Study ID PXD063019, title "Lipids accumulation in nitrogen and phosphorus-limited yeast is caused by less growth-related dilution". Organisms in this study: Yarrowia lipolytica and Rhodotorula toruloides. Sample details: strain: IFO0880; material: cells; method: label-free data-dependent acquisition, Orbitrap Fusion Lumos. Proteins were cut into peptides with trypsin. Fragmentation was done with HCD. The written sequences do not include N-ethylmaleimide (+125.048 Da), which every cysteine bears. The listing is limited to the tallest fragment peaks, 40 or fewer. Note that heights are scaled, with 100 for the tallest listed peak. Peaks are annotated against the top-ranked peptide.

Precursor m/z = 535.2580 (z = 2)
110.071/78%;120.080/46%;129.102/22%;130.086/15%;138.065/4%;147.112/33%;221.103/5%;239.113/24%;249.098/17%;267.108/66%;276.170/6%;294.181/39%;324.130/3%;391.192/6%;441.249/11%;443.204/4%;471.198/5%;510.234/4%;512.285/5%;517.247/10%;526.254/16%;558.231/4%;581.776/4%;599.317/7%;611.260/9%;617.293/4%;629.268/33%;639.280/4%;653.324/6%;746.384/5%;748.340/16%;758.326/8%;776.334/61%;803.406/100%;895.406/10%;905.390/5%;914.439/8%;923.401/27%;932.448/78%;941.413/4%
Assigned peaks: H immonium at 110.071, F immonium at 120.080, y1-H2O at 129.102, y1-NH3 at 130.086, y1 at 147.112, a2 at 239.113, b2-H2O at 249.098, b2 at 267.108, y2-H2O at 276.170, y2 at 294.181, b3 at 324.130, y3 at 441.249, a4 at 443.204, b4 at 471.198, y4 at 512.285, precursor-H2O²⁺ at 526.254, b5 at 558.231, y5 at 599.317, b6-H2O at 611.260, b6 at 629.268, y6 at 746.384, a7 at 748.340, b7-H2O at 758.326, b7 at 776.334, y7 at 803.406, a8 at 895.406, b8-H2O at 905.390, y8-H2O at 914.439, b8 at 923.401, y8 at 932.448
Likeliest peptide: HEGFSAFFK
Reliability: 0.99
Chemical formula: C52H68N12O13
Precursor error: -1.3 ppm
Share of listed intensity explained: 94%
Cleavages seen: 8 of 8
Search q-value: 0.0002